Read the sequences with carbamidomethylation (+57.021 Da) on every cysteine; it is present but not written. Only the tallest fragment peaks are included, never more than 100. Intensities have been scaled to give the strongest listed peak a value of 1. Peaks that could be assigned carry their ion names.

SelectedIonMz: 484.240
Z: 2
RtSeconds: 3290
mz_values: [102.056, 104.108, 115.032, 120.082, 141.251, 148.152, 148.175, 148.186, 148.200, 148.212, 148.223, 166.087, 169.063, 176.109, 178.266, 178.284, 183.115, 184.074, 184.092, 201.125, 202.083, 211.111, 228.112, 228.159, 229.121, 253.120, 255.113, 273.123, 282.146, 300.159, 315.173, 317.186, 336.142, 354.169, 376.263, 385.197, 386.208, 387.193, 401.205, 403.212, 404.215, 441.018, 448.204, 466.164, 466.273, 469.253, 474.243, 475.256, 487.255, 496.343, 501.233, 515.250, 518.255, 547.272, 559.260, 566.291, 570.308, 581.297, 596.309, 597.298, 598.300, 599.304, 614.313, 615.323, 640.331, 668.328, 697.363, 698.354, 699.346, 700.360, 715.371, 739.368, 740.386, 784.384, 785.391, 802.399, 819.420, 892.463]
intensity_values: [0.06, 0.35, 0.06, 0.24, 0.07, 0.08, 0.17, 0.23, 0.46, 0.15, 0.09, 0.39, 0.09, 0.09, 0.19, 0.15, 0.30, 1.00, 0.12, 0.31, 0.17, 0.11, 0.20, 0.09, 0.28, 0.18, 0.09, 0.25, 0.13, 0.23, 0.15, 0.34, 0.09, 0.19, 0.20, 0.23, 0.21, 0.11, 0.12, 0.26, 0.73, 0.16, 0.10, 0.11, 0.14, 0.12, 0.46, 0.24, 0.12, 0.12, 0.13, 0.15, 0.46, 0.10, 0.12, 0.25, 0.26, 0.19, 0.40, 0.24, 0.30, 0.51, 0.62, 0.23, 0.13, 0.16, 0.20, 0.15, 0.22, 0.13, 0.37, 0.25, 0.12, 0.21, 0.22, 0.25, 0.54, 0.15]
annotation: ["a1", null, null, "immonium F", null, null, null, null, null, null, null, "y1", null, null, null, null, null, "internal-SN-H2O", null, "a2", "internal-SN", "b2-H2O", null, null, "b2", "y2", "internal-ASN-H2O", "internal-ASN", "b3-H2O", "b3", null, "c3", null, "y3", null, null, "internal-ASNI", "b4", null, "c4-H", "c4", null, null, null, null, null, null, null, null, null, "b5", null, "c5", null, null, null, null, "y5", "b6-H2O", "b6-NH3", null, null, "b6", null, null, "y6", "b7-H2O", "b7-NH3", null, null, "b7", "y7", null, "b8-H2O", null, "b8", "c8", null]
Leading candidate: EVASNITSF
Match probability: 0.99
Modified residues: none
Chemical formula: C42H66N10O16
Backbone bonds with an ion: 7 of 8
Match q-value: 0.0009
From protein: Elongator complex protein 1 (ELP1, O95163)
Precursor neutral mass: 966.465 Da

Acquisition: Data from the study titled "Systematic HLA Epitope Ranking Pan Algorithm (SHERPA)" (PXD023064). Sample species: Homo sapiens. These are peptides measured without any protease digest. For these measurements the instrument was Orbitrap Fusion Lumos and fragmentation was done by EThcD.